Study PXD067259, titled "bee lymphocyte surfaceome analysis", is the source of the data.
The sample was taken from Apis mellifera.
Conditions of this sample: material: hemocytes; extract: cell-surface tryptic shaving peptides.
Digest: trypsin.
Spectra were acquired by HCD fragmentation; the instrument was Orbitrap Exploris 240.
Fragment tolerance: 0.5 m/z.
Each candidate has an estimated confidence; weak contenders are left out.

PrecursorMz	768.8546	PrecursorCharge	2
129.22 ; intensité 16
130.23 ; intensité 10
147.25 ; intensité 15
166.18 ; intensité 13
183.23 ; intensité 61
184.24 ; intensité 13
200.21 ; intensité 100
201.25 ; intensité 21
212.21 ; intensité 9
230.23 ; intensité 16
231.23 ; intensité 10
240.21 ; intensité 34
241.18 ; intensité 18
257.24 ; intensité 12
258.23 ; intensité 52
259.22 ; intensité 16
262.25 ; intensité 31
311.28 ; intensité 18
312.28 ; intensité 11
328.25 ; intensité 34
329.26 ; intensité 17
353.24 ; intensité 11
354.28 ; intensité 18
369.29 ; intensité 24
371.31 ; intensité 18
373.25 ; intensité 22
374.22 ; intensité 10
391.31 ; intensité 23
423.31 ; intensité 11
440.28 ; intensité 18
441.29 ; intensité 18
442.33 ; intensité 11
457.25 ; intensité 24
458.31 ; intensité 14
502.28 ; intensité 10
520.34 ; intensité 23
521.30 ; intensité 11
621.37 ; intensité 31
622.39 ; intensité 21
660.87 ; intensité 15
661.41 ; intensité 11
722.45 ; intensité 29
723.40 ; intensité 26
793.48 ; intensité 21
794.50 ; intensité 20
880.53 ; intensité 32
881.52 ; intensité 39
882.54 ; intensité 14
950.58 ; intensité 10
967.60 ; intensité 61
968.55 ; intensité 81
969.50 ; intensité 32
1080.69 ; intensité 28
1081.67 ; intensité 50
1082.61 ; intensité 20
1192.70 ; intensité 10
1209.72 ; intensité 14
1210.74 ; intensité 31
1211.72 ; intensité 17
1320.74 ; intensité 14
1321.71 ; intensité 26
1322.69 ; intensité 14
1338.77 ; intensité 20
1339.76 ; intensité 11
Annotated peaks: 147.25 is y1 +K; 262.25 is y2 +D; 391.31 is y3 +E; 520.34 is y4 +E; 621.37 is y5 +T; 722.45 is y6 +T; 793.48 is y7 +A; 880.53 is y8 +S; 967.60 is y9 +S; 1080.69 is y10 +L; 1209.72 is y11 +E; 200.21 is b2 +AQ; 328.25 is b3 +Q; 457.25 is b4 +E; 129.22 is y1-H2O; 373.25 is y3-H2O; 502.28 is y4-H2O; 183.23 is b2-NH3; 311.28 is b3-NH3; 440.28 is b4-NH3
Leading candidate: AQQELSSATTEEDK
Certainty: secure
Lower-ranked matches: none
Modified residues: none
Elemental formula: C61H101N17O29
Mass error: -0.3 ppm
Bonds covered: 12 of 13
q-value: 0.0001
Precursor neutral mass: 1535.695 Da
Residues whose order the peaks leave open: A1-Q2